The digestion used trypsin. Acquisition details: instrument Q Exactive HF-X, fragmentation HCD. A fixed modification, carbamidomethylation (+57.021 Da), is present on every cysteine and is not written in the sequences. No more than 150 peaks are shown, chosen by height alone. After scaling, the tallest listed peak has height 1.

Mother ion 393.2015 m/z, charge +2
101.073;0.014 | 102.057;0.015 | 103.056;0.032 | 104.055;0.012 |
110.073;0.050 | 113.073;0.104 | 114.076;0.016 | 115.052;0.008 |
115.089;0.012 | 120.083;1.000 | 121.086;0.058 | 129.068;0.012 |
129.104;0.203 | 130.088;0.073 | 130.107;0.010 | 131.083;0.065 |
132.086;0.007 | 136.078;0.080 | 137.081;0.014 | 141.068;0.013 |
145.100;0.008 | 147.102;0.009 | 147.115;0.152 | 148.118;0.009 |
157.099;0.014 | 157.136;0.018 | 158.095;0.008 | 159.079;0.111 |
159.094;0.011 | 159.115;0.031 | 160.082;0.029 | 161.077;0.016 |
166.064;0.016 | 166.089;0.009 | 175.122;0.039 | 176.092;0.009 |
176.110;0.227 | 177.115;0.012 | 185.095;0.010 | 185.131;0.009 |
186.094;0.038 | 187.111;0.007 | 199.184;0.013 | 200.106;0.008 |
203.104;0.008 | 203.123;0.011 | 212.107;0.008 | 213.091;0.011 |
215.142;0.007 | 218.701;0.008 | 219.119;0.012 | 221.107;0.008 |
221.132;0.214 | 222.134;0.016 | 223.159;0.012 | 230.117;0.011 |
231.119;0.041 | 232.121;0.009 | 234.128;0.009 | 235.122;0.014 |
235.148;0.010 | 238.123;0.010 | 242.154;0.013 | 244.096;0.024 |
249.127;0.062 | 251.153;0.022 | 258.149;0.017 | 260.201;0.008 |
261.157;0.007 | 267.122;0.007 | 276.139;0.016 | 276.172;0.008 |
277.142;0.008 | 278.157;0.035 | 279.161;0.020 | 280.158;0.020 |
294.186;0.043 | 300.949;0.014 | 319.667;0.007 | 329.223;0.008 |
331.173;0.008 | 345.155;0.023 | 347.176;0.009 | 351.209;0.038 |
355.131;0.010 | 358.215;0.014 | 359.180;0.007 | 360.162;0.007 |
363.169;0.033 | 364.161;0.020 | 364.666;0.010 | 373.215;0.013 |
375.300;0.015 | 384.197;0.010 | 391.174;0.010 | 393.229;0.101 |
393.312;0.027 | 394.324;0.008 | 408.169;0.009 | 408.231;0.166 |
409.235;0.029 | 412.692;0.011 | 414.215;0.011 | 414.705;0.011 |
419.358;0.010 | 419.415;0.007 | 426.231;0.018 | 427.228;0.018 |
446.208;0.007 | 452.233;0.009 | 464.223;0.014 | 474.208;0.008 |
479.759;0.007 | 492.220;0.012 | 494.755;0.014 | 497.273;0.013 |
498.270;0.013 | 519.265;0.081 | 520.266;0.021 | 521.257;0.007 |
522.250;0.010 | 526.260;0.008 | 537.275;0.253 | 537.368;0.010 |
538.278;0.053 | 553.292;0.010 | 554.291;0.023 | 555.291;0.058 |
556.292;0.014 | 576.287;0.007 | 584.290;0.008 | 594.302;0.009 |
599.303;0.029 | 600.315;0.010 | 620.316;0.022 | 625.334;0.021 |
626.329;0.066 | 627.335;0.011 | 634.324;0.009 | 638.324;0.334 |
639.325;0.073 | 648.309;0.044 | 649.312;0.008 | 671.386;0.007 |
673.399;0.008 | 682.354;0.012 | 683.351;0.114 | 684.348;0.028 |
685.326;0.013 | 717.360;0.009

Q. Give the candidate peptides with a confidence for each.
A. FTEGGFK
Match confidence: almost certain, 99%

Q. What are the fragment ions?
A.
y1	147.115
y2	294.186
y3	351.209
y4	408.231
y5	537.275
y6	638.324
y6^2	319.667
b2	249.127
b5	492.220
y1-H2O	129.104
y1-NH3	130.088
y5-H2O	519.265
y6-H2O	620.316
b2-H2O	231.119
b3-H2O	360.162
b5-H2O	474.208
a2	221.132
a5	464.223
precursor-H2O^2	384.197
GG internal	115.052
EGG internal	244.096
imm(E)	102.057
imm(F)	120.083
imm(F) 13C	121.086
y1-H2O 13C	130.107
y1 13C	148.118
a2 13C	222.134
b2-H2O 13C	232.121
y4 13C	409.235
y5-H2O 13C	520.266
y5 13C	538.278
y6 13C	639.325